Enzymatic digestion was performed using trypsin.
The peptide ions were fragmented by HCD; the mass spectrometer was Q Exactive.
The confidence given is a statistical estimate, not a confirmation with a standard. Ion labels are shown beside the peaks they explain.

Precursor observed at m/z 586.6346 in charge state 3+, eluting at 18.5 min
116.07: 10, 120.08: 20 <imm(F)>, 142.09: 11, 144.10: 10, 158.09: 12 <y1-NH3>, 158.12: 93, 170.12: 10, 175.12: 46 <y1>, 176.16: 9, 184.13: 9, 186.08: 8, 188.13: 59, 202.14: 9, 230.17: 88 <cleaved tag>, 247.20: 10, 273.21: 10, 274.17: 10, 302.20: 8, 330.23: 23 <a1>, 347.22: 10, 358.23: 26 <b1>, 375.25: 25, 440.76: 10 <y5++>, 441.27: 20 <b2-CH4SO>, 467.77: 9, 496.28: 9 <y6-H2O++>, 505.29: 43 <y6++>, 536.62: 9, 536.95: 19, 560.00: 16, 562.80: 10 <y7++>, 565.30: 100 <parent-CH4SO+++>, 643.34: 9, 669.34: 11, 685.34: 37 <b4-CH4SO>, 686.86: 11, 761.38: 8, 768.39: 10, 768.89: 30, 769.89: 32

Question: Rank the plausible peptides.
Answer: (tmt)-QM(ox)EDEK(tmt)NSFR
ID confidence: 99%

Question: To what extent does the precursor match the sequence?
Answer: Error in ppm: 0.0 (calculated m/z 586.6346).

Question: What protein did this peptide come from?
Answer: Myosin-9 (Myh9, Q8VDD5), residues 1333 to 1342.

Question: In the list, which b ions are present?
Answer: b1.

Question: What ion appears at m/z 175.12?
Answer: It is y1 at m/z 175.12: the last residue (R), charge 1+.